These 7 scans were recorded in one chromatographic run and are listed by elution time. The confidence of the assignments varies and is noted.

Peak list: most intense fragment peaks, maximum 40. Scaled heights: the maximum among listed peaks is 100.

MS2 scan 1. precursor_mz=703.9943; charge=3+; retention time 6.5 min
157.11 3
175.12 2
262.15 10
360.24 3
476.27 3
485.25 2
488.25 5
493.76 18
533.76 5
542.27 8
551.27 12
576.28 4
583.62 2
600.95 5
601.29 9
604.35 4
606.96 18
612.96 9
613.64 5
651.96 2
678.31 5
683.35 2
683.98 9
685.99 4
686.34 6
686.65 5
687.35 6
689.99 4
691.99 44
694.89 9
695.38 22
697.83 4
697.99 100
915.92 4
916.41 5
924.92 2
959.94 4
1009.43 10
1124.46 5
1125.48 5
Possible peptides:
1) SADARETYDDGRREPESR (prob. 0.90)
Fragment assignments: 175.12 [y1 +R] | 262.15 [y2 +S] | 488.25 [y4 +PE] | 493.76 [y8^2] | 551.27 [y9^2 +D] | 612.96 [y15^3] | 1009.43 [b9] | 1124.46 [b10 +D] | 924.92 [b16^2] | 157.11 [y1-H2O] | 485.25 [y8-NH3^2] | 542.27 [y9-H2O^2] | 915.92 [b16-H2O^2] | 916.41 [b16-NH3^2] | 697.99 [parent-H2O^3]

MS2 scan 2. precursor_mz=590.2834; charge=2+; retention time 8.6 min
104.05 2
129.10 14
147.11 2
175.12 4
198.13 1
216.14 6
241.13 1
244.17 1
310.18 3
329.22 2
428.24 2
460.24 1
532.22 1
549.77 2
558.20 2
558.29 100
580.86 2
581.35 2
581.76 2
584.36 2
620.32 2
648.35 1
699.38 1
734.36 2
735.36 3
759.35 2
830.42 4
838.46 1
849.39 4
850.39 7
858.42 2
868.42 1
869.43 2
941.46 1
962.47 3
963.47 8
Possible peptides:
1) MERDNLVM[+15.9949]R (prob. 0.90)
Fragment assignments: 175.12 [y1 +R] | 648.35 [y5] | 460.24 [y7^2 +RD] | 532.22 [b4] | 759.35 [b6 +NL] | 858.42 [b7 +V] | 584.36 [y5-CH4SO] | 699.38 [y6-CH4SO] | 428.24 [y7-CH4SO^2] | 830.42 [a7] | 558.29 [parent-CH4SO^2] | 104.05 [M immonium]

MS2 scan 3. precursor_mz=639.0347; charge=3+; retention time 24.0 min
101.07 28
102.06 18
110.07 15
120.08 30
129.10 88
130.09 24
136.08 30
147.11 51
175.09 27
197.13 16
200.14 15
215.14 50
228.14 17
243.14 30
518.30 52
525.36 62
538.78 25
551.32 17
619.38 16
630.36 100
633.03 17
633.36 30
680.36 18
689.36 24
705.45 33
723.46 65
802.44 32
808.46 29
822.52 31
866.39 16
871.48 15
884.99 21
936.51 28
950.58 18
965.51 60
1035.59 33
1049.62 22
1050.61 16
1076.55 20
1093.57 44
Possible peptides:
1) IRAALPTVQYLEREGAK (prob. 0.90)
Fragment assignments: 147.11 [y1 +K] | 689.36 [y6] | 802.44 [y7 +L] | 965.51 [y8 +Y] | 1093.57 [y9 +Q] | 525.36 [b5] | 723.46 [b7 +PT] | 822.52 [b8 +V] | 950.58 [b9 +Q] | 884.99 [b16^2] | 129.10 [y1-H2O] | 130.09 [y1-NH3] | 200.14 [y2-H2O] | 1076.55 [y9-NH3] | 705.45 [b7-H2O] | 633.03 [parent-H2O^3] | 633.36 [parent-NH3^3] | 215.14 [internal-LE-CO] | 228.14 [internal-VQ] | 243.14 [internal-LE] | 101.07 [Q immonium] | 102.06 [E immonium] | 136.08 [Y immonium]

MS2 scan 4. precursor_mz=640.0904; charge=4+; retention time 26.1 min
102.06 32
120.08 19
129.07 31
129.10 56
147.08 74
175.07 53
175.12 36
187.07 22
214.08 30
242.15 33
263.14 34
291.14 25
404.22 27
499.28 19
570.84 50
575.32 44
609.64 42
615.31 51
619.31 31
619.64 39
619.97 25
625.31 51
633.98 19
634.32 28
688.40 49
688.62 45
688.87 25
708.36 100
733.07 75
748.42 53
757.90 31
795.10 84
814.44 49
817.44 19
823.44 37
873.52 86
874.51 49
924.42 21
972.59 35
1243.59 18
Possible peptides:
1) SSGEGMFRPLPGSNPAVGKIGELTR (prob. 0.90)
Fragment assignments: 175.12 [y1 +R] | 575.32 [y5] | 688.40 [y6 +I] | 873.52 [y8 +GK] | 972.59 [y9 +V] | 570.84 [y11^2 +PA] | 748.42 [y15^2] | 499.28 [y15^3] | 733.07 [y21^3] | 795.10 [y23^3 +GE] | 175.07 [b2 +SS] | 214.08 [b3-H2O] | 147.08 [a2] | 187.07 [internal-GE] | 102.06 [E immonium] | 120.08 [F immonium]

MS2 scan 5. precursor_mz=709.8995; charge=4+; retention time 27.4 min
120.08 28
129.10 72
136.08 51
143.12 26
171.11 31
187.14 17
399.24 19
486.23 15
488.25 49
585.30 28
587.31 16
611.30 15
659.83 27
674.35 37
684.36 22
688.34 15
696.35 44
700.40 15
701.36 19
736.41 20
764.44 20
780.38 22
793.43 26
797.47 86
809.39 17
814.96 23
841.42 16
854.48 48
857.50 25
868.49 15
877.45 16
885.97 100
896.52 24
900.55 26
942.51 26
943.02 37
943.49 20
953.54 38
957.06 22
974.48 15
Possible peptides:
1) AVVVKGDGAGVLGQDANNFKVPVINAAGR (prob. 0.90)
Fragment assignments: 488.25 [y5] | 700.40 [y7 +VI] | 896.52 [y9 +VP] | 793.43 [y15^2] | 885.97 [y17^2 +GQ] | 942.51 [y18^2 +L] | 171.11 [b2 +AV] | 797.47 [b9] | 399.24 [b9^2] | 854.48 [b10 +G] | 953.54 [b11 +V] | 877.45 [y17-NH3^2] | 143.12 [a2] | 120.08 [F immonium]

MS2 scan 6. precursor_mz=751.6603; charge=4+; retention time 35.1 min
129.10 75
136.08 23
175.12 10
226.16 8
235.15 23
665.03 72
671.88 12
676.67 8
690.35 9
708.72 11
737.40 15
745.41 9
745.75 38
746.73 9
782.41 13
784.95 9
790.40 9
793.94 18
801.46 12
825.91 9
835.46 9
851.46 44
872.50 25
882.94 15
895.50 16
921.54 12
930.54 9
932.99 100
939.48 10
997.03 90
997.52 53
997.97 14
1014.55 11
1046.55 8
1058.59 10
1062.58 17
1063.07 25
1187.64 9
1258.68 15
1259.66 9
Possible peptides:
1) KAPYTEPEEVDIANKIKELSLYPDLK (prob. 0.60)
Fragment assignments: 835.46 [y7] | 930.54 [y16^2] | 690.35 [b6] | 129.10 [y1-H2O] | 921.54 [y16-H2O^2] | 136.08 [Y immonium]

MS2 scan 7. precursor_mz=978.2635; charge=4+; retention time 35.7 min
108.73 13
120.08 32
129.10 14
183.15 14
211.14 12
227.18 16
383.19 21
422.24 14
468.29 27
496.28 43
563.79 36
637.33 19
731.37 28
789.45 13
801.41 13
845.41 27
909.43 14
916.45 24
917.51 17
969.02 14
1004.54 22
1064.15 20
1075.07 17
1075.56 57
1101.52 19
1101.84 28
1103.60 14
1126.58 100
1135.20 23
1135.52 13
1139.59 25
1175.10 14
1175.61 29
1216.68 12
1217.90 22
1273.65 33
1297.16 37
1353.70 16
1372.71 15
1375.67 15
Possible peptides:
1) PIDGLPPVQSPQQQLLQQQEQGQVFPLANPASEEAK (prob. 0.90)
Fragment assignments: 731.37 [y7] | 845.41 [y8 +N] | 916.45 [y9 +A] | 1126.58 [y11 +PL] | 563.79 [y11^2] | 1273.65 [y12 +F] | 637.33 [y12^2] | 1372.71 [y13 +V] | 211.14 [b2 +PI] | 383.19 [b4 +DG] | 496.28 [b5 +L] | 789.45 [b8 +PPV] | 917.51 [b9 +Q] | 1004.54 [b10 +S] | 129.10 [y1-H2O] | 183.15 [a2] | 468.29 [a5] | 227.18 [internal-LL] | 120.08 [F immonium]

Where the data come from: The sample was obtained from Acididesulfobacillus acetoxydans. Acididesulfobacillus acetoxydans, an acidophilic sulfate reducer, was grown with nitrate or sulfate as electron acceptor to find enzymes of dissimilatory nitrate reduction to ammonium. Comparative proteomics of four biological replicates per condition was performed. Recorded for this sample: strain: DSM 29876; material: cells; medium: anoxic basal medium with glycerol and yeast extract; time: mid-exponential phase; treatment: sulfate as electron acceptor (20 mM sulfate). The peptides result from digestion with trypsin. Mass spectrometer Orbitrap Exploris 480, fragmentation HCD.